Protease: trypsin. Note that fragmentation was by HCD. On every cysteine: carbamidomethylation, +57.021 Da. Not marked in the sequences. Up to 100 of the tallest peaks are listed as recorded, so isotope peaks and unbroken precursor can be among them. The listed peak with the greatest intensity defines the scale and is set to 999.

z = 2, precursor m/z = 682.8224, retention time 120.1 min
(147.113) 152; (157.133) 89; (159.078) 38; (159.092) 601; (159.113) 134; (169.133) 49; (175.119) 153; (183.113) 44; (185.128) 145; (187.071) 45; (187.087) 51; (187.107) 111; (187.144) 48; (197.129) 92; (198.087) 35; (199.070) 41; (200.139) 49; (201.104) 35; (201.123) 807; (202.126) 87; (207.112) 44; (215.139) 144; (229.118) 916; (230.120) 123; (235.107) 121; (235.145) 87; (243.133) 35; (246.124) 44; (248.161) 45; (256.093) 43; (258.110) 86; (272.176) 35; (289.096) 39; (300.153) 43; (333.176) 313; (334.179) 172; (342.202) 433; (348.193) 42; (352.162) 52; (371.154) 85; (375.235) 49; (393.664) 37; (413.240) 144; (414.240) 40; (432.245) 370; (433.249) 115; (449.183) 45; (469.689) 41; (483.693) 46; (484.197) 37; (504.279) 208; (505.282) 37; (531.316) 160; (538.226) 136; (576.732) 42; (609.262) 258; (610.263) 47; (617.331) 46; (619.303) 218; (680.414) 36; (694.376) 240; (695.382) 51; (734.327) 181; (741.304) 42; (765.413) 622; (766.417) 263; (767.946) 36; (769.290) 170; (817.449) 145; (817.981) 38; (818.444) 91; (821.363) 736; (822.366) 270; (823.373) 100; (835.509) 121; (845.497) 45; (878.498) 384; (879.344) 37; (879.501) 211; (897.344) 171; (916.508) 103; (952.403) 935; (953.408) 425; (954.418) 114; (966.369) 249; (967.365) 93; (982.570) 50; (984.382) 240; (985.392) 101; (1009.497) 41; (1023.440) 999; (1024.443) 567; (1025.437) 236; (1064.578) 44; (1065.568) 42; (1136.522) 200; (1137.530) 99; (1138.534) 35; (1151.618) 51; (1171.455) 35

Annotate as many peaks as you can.
1023.440 y9 | 952.403 y8 | 229.118 b2 | 201.123 a2 | 821.363 y7 | 1024.443 y9 M+1 | 342.202 b3 | 953.408 y8 M+1 | 822.366 y7 M+1 | 619.303 y5 | 504.279 y4 | 1136.522 y10 | 734.327 y6 | 175.119 y1 | 185.128 int LA | 413.240 b4 | 215.139 int EL-CO | 230.120 b2 M+1 | 954.418 y8 M+2 | 823.373 y7 M+2 | 1137.530 y10 M+1 | 157.133 int LA-CO | 202.126 a2 M+1 | 375.235 y3 | 414.240 b4 M+1 | 505.282 y4 M+1 | 1138.534 y10 M+2 | 243.133 int EL

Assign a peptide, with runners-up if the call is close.
DLLAMSDDELSR
Confidence in the match: almost certain, 99%

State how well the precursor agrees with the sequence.
Compared with the calculated m/z (682.8217), the error amounts to +1.0 ppm.

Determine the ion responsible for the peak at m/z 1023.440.
mz=1023.440; ion=y9; description=the last 9 residues (AMSDDELSR), charge 1+

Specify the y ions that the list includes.
y1, y3, y4, y5, y6, y7, y8, y9 and y10.

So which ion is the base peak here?
m/z 1023.440 is identified as y9, representing the last 9 residues (AMSDDELSR), charge 1+.